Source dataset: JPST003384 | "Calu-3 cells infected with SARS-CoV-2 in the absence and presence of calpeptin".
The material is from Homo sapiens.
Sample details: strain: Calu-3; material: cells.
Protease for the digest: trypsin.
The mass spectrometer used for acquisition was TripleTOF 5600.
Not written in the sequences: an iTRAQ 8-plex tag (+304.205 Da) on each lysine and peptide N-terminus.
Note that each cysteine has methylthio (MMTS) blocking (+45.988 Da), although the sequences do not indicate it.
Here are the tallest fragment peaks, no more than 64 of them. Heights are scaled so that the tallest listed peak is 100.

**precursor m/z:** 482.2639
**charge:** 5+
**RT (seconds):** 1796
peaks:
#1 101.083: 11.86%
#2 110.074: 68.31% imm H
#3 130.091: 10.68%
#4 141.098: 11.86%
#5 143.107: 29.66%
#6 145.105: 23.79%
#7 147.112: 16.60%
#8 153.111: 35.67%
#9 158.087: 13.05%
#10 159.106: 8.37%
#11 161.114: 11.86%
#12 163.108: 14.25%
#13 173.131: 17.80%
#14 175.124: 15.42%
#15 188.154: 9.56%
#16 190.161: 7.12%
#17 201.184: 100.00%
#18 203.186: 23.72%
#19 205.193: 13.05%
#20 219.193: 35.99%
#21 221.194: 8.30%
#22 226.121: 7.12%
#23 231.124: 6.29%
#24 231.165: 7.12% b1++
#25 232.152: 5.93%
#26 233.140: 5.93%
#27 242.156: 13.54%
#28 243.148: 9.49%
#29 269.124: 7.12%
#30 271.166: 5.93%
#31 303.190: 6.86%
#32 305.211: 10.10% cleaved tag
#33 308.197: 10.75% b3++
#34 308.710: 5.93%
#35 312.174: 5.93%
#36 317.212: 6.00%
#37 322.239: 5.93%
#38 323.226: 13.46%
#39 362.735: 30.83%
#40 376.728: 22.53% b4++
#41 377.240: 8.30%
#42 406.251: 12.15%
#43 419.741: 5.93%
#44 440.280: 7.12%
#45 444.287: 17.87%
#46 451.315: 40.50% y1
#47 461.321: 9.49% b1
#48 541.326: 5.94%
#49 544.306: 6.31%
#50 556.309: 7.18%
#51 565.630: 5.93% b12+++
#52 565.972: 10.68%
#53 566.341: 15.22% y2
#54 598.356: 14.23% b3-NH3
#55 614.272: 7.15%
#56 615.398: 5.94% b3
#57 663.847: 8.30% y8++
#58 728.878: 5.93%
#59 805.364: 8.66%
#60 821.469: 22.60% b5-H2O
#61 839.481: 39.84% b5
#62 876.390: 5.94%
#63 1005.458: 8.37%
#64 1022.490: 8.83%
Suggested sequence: RPGHSLEAEREQFDK (0.99)
Modifications: only the fixed ones
Molecular formula: C90[13C]14H167N31[15N]2O32
Calculated monoisotopic mass: 2406.2865 Da
Mass error: -1.4 ppm
Cleavages seen: 8 of 14
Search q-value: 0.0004
From protein: Huntingtin-interacting protein 1-related protein (HIP1R, O75146)
Location: 15-29
Stretches of unproven order: P2-G3, L6-E7, A8-Q12